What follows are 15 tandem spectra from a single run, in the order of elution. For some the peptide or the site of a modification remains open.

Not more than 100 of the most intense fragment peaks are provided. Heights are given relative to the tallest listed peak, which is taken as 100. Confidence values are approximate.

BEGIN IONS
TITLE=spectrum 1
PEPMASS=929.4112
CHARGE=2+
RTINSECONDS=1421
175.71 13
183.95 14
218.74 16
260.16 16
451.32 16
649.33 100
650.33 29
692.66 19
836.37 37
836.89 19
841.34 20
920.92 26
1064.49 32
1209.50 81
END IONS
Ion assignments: y5+ = 649.33, y10+ = 1064.49, y15++ = 836.37, b12+ = 1209.50, precursor-NH3++ = 920.92
Best hit: GEHGEFHGVSGDPDYVR
Chance of being right: 60%
Other contenders: anything else (confidence 40%)

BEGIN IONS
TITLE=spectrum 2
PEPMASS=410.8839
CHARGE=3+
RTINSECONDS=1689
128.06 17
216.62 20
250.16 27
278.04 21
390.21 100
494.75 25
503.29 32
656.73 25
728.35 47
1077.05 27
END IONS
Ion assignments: y3+ +QSR = 390.21, y4+ +I = 503.29, b6+ = 728.35
Best hit: WHYIGAIQSR
Chance of being right: 60%
Other contenders: anything else (confidence 40%)

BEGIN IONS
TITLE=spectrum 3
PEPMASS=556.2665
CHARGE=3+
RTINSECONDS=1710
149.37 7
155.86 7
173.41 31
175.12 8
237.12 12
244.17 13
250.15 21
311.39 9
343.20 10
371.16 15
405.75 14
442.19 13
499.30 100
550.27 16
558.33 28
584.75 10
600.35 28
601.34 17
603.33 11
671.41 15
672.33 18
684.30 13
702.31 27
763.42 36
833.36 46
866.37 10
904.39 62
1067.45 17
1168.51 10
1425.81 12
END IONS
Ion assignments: y1+ +R = 175.12, y5+ = 499.30, y5++ = 250.15, y6+ +T = 600.35, y7+ +Y = 763.42, b6+ = 702.31, b7+ +M = 833.36, b8+ +A = 904.39, b9+ +Y = 1067.45, b10+ +T = 1168.51, b10++ = 584.75, b6-H2O+ = 684.30, precursor-H2O+++ = 550.27
Best hit: DRDDLSMAYTPGVAR
Chance of being right: 90%
Other contenders: none found
Formula: C69H111N21O25S
Residues the ladder does not order: D1-S6, P11-A14

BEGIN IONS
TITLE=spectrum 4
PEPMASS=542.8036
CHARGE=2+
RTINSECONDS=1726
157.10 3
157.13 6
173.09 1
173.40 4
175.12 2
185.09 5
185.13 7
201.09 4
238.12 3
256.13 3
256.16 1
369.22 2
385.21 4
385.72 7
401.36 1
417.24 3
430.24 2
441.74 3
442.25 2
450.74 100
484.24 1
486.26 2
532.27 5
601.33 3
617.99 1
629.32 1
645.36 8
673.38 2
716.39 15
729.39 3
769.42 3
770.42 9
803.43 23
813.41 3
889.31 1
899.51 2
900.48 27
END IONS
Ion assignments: y1+ +R = 175.12, y3+ +LE = 417.24, y4+ +D = 532.27, y5+ +L = 645.36, y6+ +A = 716.39, y7+ +S = 803.43, y8+ +P = 900.48, y8++ = 450.74, y9++ +A = 486.26, b2+ +LA = 185.13, b4+ +PS = 369.22, y8-H2O++ = 441.74, a2+ = 157.13, int. PS-CO = 157.10, int. PS = 185.09, int. APS-H2O = 238.12, int. APS = 256.13, int. PSALD = 484.24
Best hit: LAPSALDLER
Chance of being right: 99%
Other contenders: none found
Formula: C47H81N13O16
Residues the ladder does not order: L8-E9

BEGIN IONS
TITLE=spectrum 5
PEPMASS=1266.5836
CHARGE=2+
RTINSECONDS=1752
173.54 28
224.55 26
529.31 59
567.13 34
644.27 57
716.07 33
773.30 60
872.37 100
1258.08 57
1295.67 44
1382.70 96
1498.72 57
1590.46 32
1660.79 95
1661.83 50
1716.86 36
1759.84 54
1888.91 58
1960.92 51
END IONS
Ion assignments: y5+ = 529.31, y13+ = 1295.67, y14+ +S = 1382.70, y16+ +YD = 1660.79, y17+ +V = 1759.84, y18+ +E = 1888.91, b6+ = 644.27, b7+ +E = 773.30, b8+ +V = 872.37, precursor-NH3++ = 1258.08
Best hit: GC[+57.0215]HFAAEVYDSGPNAQAEVGPVTR
Chance of being right: 90%
Other contenders: none found
Formula: C108H162N32O37S
Residues the ladder does not order: G1-A6, Y9-D10, G12-V19, G20-R24

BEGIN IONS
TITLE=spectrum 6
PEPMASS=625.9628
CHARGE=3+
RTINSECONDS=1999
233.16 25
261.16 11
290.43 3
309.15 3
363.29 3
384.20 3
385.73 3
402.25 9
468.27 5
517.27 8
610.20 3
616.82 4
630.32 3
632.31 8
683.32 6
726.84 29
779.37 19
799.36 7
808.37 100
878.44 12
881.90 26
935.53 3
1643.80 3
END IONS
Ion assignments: y4+ = 402.25, y5+ +D = 517.27, y7+ +FD = 779.37, y8+ +V = 878.44, y12++ = 683.32, y13++ +S = 726.84, y14++ +Y = 808.37, y15++ +F = 881.90, b2+ +LF = 261.16, y14-H2O++ = 799.36, a2+ = 233.16
Best hit: LFYSDEDKVFDDGGLR
Chance of being right: 99%
Other contenders: none found
Formula: C84H122N20O29
Residues the ladder does not order: D5-K8, F10-D11, G13-R16

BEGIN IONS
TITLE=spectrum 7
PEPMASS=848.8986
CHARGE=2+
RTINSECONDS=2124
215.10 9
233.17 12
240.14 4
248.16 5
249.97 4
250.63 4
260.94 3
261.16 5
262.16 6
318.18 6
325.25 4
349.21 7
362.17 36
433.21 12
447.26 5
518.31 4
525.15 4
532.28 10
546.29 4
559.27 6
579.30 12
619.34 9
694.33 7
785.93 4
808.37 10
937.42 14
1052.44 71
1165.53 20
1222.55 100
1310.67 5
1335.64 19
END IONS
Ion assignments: y2+ +TK = 248.16, y3+ +T = 349.21, y5+ +TE = 579.30, y6+ +D = 694.33, y7+ +N = 808.37, y8+ +E = 937.42, y9+ +D = 1052.44, y10+ +I = 1165.53, y11+ +G = 1222.55, y12+ +L = 1335.64, b2+ +VD = 215.10, b3+ +F = 362.17, b5+ +LG = 532.28, int. FL-CO = 233.17, int. FL = 261.16, int. FLG = 318.18, int. DFLG = 433.21
Best hit: VDFLGIDENDTETTK
Chance of being right: 99%
Other contenders: none found
Formula: C72H113N17O30
Residues the ladder does not order: V1-D2, T11-E12, T14-K15

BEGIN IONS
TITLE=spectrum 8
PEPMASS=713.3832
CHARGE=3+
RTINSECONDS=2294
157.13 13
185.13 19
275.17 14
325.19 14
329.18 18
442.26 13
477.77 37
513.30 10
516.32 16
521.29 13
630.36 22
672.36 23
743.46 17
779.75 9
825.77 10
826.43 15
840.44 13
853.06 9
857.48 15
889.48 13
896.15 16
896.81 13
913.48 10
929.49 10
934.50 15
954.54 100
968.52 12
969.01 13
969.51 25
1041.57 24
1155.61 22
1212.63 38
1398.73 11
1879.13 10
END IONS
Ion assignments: y3+ +GAK = 275.17, y5+ +LQ = 516.32, y6+ +N = 630.36, y8+ +NL = 857.48, y9+ +P = 954.54, y9++ = 477.77, y10+ +S = 1041.57, y10++ = 521.29, y11+ +N = 1155.61, y12+ +G = 1212.63, y13+ +W = 1398.73, b2+ +LA = 185.13, b5+ +SAV = 442.26, b6+ +A = 513.30, y16-NH3++ = 840.44, y17-H2O++ = 889.48, y19-H2O++ = 968.52, y19-NH3++ = 969.01, b4-H2O+ = 325.19, a2+ = 157.13, int. ASAV = 329.18, y19-NH3++ iso1 = 969.51
Best hit: LASAVAINWGNSPNLNLQGAK
Chance of being right: 99%
Other contenders: none found
Formula: C94H152N28O29
Residues the ladder does not order: L1-A2, S3-V5, I7-N8, N14-L15, L17-Q18, G19-K21

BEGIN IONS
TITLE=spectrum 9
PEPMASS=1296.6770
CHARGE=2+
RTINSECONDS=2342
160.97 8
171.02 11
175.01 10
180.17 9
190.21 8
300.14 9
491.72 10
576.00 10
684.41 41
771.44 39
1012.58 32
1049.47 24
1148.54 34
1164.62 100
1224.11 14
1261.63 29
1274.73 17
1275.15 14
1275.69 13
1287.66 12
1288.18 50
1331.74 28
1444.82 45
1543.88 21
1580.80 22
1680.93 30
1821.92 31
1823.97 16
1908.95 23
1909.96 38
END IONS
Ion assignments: y6+ = 684.41, y7+ +S = 771.44, y10+ +GAI = 1012.58, y12+ +YV = 1274.73, y13+ +G = 1331.74, y14+ +L = 1444.82, y15+ +V = 1543.88, y16+ +H = 1680.93, y23++ = 1164.62, b10+ = 1049.47, b11+ +V = 1148.54, b12+ +L = 1261.63, b15+ +GYV = 1580.80, b18+ +GAI = 1821.92, b19+ +S = 1908.95, precursor-H2O++ = 1287.66, precursor-NH3++ = 1288.18, b19+ iso1 = 1909.96
Best hit: TYPYGSTAAHVLGYVGAISPQQLAK
Chance of being right: 90%
Other contenders: none found
Formula: C119H182N30O35
Residues the ladder does not order: T1-Y2, P3-A9, Y14-V15, G16-I18, P20-K25

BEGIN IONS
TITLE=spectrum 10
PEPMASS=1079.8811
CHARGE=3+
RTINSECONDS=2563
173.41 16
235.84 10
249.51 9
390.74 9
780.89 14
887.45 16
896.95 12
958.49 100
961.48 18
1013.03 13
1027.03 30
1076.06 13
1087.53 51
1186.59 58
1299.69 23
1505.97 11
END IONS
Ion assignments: y9+ = 958.49, y10+ +E = 1087.53, y11+ +V = 1186.59, y12+ +L = 1299.69, b20++ = 1076.06, b17-H2O++ = 887.45
Best hit: LQGGEPHIPTIIFEDGSFLVEPSDQELAAK
Chance of being right: 60%
Other contenders: anything else (confidence 40%)

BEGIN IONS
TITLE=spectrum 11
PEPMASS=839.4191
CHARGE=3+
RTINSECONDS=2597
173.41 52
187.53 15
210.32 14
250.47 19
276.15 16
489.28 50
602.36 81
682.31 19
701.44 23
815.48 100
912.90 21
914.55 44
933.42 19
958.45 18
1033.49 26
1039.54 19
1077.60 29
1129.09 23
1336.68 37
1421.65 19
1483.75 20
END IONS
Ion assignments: y4+ = 489.28, y5+ +L = 602.36, y6+ +V = 701.44, y7+ +N = 815.48, y8+ +V = 914.55, y9+ +Y = 1077.60, y12+ +GDS = 1336.68, y13+ +F = 1483.75, b10+ = 1033.49, b7-H2O+ = 682.31, b14-H2O+ = 1421.65
Best hit: SQTTGPQYGIFGDSYVNVLSLNR
Chance of being right: 90%
Other contenders: none found
Formula: C111H170N30O37
Residues the ladder does not order: S1-I10, G12-S14, S20-R23

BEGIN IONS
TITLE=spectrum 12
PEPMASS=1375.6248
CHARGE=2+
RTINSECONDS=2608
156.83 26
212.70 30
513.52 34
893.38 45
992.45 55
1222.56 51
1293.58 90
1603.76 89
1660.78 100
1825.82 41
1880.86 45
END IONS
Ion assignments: y7+ = 893.38, y8+ +V = 992.45, y10+ +VM = 1222.56, y11+ +A = 1293.58, y15+ = 1603.76, y16+ +G = 1660.78, y18+ +GY = 1880.86
Best hit: YEAITYEGYGPGGVAVMVEC[+57.0215]LSDNR
Chance of being right: 90%
Other contenders: none found
Formula: C119H180N30O41S2
Residues the ladder does not order: Y1-E7, G8-Y9, P11-V14, V16-M17, E19-R25

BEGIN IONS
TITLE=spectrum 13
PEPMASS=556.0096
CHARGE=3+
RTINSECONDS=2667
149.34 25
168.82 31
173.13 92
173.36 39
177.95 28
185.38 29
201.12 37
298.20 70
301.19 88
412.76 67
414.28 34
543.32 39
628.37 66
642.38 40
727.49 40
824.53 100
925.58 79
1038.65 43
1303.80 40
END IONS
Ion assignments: y3+ +PGK = 301.19, y8+ = 824.53, y8++ = 412.76, y9+ +T = 925.58, y10+ +I = 1038.65, b2+ +SL = 201.12, b6+ = 628.37, a2+ = 173.13
Best hit: SLVTNIITPLVTIPGK
Chance of being right: 90%
Other contenders: none found
Formula: C77H136N18O22
Residues the ladder does not order: S1-L2, V3-I6, P9-I13, P14-K16

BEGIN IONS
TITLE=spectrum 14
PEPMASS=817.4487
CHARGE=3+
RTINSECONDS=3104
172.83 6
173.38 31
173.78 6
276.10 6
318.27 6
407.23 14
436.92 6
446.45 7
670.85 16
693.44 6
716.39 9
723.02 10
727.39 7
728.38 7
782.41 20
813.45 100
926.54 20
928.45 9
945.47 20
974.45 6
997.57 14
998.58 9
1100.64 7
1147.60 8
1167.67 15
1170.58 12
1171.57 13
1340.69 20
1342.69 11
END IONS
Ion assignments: y6+ = 716.39, y7+ +P = 813.45, y7++ = 407.23, y8+ +L = 926.54, y9+ +A = 997.57, y11+ +GL = 1167.67, b8+ = 782.41, b9+ +Y = 945.47, b11+ +PQ = 1170.58, b13+ +IG = 1340.69, b9-NH3+ = 928.45
Best hit: LGTDGPQLYPQIGLALPADLLER
Chance of being right: 90%
Other contenders: none found
Formula: C111H180N28O34
Residues the ladder does not order: L1-L8, P10-Q11, A18-R23

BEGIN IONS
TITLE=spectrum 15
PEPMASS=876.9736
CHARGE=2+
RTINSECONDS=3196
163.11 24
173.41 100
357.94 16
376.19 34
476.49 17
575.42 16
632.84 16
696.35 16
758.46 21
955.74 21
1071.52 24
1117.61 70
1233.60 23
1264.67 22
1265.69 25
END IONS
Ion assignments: y6+ = 758.46, y9+ +PFD = 1117.61, y10+ +F = 1264.67, y10++ = 632.84, b3+ +IFD = 376.19, y10+ iso1 = 1265.69
Best hit: IFDIFPFDPILM[+15.9949]IR
Chance of being right: 90%
Other contenders: none found
Formula: C86H129N17O20S
Residues the ladder does not order: I1-D3, P6-D8, P9-R14

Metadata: The biological material was derived from Ferrimicrobium acidiphilum DSM 19497. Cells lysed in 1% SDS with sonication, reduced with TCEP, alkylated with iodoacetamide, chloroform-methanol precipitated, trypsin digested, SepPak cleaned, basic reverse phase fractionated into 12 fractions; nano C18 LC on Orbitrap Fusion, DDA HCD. The digest was prepared with trypsin. Fragmentation by HCD; spectra measured on Orbitrap Fusion.